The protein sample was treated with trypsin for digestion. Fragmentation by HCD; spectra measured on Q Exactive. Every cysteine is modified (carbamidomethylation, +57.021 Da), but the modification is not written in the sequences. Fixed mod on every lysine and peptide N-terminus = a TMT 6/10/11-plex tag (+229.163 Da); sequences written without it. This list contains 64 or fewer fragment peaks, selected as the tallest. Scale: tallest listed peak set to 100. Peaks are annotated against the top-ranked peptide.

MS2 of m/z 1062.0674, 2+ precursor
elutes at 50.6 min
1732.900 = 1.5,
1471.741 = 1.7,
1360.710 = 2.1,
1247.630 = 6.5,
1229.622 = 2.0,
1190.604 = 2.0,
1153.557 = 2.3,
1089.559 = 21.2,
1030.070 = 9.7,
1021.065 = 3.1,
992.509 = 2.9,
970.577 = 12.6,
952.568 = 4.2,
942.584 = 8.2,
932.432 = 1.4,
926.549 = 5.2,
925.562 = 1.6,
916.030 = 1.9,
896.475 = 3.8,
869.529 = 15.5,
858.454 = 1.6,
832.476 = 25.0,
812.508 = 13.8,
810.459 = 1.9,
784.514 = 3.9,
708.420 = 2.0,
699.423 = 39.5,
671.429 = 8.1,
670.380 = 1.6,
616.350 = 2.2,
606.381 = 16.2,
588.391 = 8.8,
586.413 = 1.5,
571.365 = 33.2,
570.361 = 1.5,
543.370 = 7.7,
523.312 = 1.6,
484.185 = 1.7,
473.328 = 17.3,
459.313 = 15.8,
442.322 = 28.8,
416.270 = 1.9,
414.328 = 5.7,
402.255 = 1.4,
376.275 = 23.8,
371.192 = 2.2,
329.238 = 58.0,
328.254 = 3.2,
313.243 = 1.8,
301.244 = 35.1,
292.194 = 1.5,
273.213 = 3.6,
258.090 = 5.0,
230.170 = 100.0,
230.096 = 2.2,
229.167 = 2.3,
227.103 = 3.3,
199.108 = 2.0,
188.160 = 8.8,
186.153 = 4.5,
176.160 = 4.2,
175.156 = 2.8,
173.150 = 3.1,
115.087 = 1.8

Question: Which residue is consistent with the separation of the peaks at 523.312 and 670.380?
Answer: Observed 147.068, residue mass 147.068, matched to phenylalanine (F).

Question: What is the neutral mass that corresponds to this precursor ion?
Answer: Multiplying (m/z − 1.00728) by 2 gives a neutral mass of 2122.120 Da.

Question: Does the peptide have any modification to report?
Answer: Yes - oxidation on M13.

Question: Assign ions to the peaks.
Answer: 376.28 -> y1 +K | 523.31 -> y2 +M(ox) | 670.38 -> y3 +F | 896.48 -> y5 +PE | 1153.56 -> y7 +PC | 329.24 -> b1 +V | 442.32 -> b2 +I | 571.37 -> b3 +E | 699.42 -> b4 +Q | 812.51 -> b5 +L | 869.53 -> b6 +G | 970.58 -> b7 +T | 459.31 -> y2-CH4SO | 606.38 -> y3-CH4SO | 832.48 -> y5-CH4SO | 992.51 -> y6-CH4SO | 1089.56 -> y7-CH4SO | 1190.60 -> y8-CH4SO | 1247.63 -> y9-CH4SO | 1360.71 -> y10-CH4SO | 952.57 -> b7-H2O | 301.24 -> a1 | 414.33 -> a2 | 543.37 -> a3 | 671.43 -> a4 | 784.51 -> a5 | 942.58 -> a7 | 1030.07 -> precursor-CH4SO^2 | 199.11 -> int TP | 227.10 -> int PE | 230.10 -> int PC-CO | 258.09 -> int PC | 371.19 -> int IEQ | 484.19 -> int PCPE | 230.17 -> cleaved tag

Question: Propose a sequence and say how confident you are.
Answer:
#1 VIEQLGTPCPEFM(ox)K - 99%

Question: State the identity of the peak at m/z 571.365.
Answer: The ion at m/z 571.365 is b3, corresponding to the first 3 residues (VIE), charge 1+.

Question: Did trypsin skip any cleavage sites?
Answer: Zero.